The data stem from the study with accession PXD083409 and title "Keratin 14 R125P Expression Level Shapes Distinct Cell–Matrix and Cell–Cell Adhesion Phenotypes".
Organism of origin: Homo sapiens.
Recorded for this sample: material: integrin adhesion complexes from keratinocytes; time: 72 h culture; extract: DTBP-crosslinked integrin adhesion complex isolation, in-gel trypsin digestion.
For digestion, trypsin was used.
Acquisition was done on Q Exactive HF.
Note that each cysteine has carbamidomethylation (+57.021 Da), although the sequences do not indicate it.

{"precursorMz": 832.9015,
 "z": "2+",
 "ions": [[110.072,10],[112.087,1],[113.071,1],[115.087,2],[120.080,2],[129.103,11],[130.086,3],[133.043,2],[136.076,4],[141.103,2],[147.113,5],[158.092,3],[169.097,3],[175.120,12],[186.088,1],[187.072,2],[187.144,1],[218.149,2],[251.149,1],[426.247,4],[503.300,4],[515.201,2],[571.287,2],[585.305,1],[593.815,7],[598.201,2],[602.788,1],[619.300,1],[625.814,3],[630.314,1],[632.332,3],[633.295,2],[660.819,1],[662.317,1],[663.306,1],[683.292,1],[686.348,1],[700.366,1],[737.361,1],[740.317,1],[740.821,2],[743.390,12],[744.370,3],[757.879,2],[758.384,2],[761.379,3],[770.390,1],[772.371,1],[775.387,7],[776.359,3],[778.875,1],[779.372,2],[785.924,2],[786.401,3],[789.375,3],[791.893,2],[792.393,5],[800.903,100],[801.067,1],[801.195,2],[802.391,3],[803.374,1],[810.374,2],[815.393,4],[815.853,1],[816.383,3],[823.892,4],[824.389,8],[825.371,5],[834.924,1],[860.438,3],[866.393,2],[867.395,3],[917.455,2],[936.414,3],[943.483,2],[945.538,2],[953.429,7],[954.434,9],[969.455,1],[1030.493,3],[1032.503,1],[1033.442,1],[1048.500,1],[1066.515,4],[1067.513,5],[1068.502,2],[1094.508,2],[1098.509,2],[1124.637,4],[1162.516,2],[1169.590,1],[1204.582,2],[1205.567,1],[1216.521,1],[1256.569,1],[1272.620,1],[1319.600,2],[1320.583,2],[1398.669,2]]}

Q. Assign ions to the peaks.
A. 175.120 y1 | 503.300 y5 | 632.332 y6 | 761.379 y7 | 860.438 y8 | 1094.508 y10 | 625.814 y11^2+ | 775.387 y14^2+ | 187.072 b2 | 571.287 b5 | 1033.442 b9 | 1162.516 b10 | 1320.583 b12 | 158.092 y1-17 | 943.483 y9-64 | 593.815 y11-64^2+ | 743.390 y14-64^2+ | 1098.509 b10-64 | 800.903 p-64^2+ | 823.892 p-18^2+ | 824.389 p-17^2+ | 112.087 imm R-17

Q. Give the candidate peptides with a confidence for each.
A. DALDRSM(ox)VEEGTGLR (99%)

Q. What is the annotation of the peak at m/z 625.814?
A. Identity of m/z 625.814: y11^2+ - the last 11 residues (RSMVEEGTGLR), charge 2+.

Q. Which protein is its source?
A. Plectin (PLEC, Q15149), residues 4585 to 4599.